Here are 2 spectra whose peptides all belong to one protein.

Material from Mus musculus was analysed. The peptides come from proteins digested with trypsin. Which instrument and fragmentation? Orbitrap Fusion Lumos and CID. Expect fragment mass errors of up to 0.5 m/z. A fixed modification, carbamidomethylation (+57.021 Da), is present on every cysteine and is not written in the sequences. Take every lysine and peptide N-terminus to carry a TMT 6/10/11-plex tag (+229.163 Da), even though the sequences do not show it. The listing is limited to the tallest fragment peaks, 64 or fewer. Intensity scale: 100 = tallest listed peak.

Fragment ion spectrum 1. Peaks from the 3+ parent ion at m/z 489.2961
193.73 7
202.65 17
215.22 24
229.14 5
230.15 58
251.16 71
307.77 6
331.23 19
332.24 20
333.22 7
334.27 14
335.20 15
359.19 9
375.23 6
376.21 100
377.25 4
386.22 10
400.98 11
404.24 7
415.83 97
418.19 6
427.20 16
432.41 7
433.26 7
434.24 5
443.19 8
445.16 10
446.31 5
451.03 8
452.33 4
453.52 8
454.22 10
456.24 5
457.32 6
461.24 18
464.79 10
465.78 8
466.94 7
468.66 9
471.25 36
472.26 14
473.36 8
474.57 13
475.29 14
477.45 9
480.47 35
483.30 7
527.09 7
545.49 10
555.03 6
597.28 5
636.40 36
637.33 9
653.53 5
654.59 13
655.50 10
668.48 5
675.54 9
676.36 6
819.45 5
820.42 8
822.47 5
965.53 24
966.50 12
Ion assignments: [(376.21, "y_1"), (636.40, "y_3"), (427.20, "y_5++"), (965.53, "y_6"), (386.22, "b_1"), (193.73, "b_1++"), (251.16, "b_2++"), (307.77, "b_3++"), (415.83, "b_5++"), (359.19, "y_1-NH3"), (471.25, "y_2-H2O"), (597.28, "b_3-NH3"), (480.47, "b_6-H2O++"), (377.25, "y_1 M+1"), (472.26, "y_2-H2O M+1"), (637.33, "y_3 M+1"), (966.50, "y_6 M+1")]
Assignment: RDLTDFLK (confidence 90%)

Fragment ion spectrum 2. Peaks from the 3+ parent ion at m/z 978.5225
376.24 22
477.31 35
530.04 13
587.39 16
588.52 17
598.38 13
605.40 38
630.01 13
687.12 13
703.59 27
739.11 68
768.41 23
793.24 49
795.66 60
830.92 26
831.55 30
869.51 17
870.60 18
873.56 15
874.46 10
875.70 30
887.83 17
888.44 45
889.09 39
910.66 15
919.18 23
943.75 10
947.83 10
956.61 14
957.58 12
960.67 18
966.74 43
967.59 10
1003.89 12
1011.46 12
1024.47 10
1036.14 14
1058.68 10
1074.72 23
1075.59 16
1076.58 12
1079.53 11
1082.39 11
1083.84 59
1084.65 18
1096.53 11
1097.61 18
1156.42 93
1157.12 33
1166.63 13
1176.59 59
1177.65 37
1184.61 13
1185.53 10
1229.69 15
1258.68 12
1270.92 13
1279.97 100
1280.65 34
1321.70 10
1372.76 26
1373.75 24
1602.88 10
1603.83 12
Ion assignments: [(376.24, "y_1"), (477.31, "y_2"), (605.40, "y_3"), (768.41, "y_4"), (869.51, "y_5"), (1097.61, "y_7"), (1184.61, "y_8"), (830.92, "y_12++"), (598.38, "b_4"), (873.56, "b_6"), (960.67, "b_7"), (1176.59, "b_9"), (1372.76, "b_11"), (687.12, "b_11++"), (1602.88, "b_13"), (875.70, "b_14++"), (919.18, "b_15++"), (1083.84, "b_18++"), (1279.97, "b_21++"), (587.39, "y_3-H2O"), (1079.53, "y_7-H2O"), (1166.63, "y_8-H2O"), (870.60, "y_13-H2O++"), (966.74, "b_16-H2O++"), (1074.72, "b_18-H2O++"), (874.46, "b_6 M+1"), (1177.65, "b_9 M+1"), (1185.53, "y_8 M+1"), (1373.75, "b_11 M+1"), (1603.83, "b_13 M+1")]
Assignment: VGLVQFSDTPVTEFSLDTYQTK (confidence 99%)

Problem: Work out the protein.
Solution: Collagen alpha-3(VI) chain (Col6a3, E9PWQ3).